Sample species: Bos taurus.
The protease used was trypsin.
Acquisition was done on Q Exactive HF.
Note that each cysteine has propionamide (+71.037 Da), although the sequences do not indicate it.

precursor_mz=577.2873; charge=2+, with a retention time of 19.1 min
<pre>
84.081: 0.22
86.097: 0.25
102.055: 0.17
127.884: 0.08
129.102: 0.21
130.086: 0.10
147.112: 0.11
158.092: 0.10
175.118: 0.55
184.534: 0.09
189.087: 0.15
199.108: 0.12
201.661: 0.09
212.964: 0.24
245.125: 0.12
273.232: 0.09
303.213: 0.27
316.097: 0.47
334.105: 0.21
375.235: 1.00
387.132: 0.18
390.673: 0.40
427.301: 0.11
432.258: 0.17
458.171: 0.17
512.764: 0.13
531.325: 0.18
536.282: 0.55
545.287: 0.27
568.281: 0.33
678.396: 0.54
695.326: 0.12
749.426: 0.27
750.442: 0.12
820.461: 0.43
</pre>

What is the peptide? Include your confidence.
EGM(ox)AAFVEKR
Est. probability: 99%

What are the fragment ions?
84.081: imm(K-NH3), 102.055: a1, 158.092: y1-NH3, 175.118: y1, 303.213: y2, 316.097: b3-H2O, 334.105: b3, 387.132: b4-H2O, 432.258: y3, 458.171: b5-H2O, 512.764: y9^2+, 531.325: y4, 545.287: p-CH4SO^2+, 568.281: p-H2O^2+, 678.396: y5, 749.426: y6, 820.461: y7